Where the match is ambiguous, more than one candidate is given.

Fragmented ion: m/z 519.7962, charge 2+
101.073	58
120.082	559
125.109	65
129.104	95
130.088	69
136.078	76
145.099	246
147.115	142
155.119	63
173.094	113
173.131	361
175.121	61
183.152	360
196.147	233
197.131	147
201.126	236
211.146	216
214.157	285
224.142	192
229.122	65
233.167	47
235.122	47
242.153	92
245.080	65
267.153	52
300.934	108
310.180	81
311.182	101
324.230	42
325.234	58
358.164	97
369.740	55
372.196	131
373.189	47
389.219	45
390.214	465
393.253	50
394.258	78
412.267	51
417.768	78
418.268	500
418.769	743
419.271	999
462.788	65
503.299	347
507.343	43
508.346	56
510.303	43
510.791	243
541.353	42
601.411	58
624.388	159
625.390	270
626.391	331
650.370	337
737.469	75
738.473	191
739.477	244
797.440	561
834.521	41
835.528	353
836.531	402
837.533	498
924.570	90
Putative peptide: QLFFIGGTR (prob. 99%)
Monoisotopic mass: 1037.5658 Da
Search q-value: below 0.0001
Precursor neutral mass: 1037.578 Da
Marked peaks:
a1: 101.07
F immonium: 120.08
y1: 175.12
a2: 214.16
b2-H2O: 224.14
b2: 242.15
b3-NH3: 372.20
y4-NH3: 373.19
b3: 389.22
y4: 390.21
y5: 503.30
precursor-H2O++: 510.79
y6: 650.37
y7: 797.44

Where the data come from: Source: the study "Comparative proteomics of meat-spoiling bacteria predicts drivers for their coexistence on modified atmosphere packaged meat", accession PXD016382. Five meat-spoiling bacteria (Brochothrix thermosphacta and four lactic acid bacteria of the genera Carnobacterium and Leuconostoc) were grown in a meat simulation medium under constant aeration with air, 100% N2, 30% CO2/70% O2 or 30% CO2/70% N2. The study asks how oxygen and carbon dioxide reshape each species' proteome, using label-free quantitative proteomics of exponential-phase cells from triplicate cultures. Recorded for this sample: material: bacterial cells; medium: meat simulation medium; time: exponential growth phase. Proteolysis was carried out with trypsin. Measured on Q Exactive HF-X (HCD).